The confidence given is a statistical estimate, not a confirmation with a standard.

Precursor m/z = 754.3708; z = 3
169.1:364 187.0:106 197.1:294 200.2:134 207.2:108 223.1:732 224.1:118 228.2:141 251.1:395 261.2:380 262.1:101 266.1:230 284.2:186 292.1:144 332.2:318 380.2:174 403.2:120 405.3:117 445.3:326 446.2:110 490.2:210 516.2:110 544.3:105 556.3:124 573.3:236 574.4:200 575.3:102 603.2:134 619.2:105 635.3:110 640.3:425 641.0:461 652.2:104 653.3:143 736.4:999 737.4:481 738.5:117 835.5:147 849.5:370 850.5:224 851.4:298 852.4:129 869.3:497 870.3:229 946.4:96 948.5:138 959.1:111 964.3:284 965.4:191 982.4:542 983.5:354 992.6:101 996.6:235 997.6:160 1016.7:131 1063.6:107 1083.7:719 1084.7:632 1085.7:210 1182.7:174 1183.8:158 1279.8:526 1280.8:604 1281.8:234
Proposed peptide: SYESGETDIPVSFLYQIANK, near certain
Mods: none
Molecular formula: C102H153N23O35
Monoisotopic mass: 2260.0899 Da
Mass error: +0.3 ppm
Bond coverage: 14 of 19
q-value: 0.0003
From protein: Transcriptional regulator, XRE family (Ccel_0495, B8I6I5)
Location: 39-58
Protein's organism: Ruminiclostridium cellulolyticum
Observed mass: 2260.091 Da
Marked peaks: 223.1 -> a2, 251.1 -> b2, 261.2 -> y2, 332.2 -> y3, 380.2 -> b3, 445.3 -> y4, 446.2 -> y4 M+1, 556.3 -> y5-NH3, 573.3 -> y5, 635.3 -> b6-H2O, 640.3 -> y11++, 653.3 -> b6, 736.4 -> y6, 737.4 -> y6 M+1, 849.5 -> y7, 850.5 -> y7 M+1, 851.4 -> b8-H2O, 852.4 -> b8-H2O M+1, 869.3 -> b8, 870.3 -> b8 M+1, 964.3 -> b9-H2O, 965.4 -> b9-H2O M+1, 982.4 -> b9, 983.5 -> b9 M+1, 996.6 -> y8, 997.6 -> y8 M+1, 1083.7 -> y9, 1182.7 -> y10, 1183.8 -> y10 M+1, 1279.8 -> y11

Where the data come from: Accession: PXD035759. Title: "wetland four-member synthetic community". Conditions of this sample: organism: Ruminiclostridium cellulolyticum + Desulfovibrio vulgaris + Methanospirillum hungatei + Methanosaeta concilii; strain: H10 + Hildenborough + JF-1 + GP6; material: cells (quad-culture cell pellet); medium: modified VM medium with 10 g/L cellulose. Proteolysis was carried out with trypsin. Precursors were fragmented using HCD; instrument: LTQ Orbitrap Elite. MS2 resolution: low (0.5 m/z tolerance).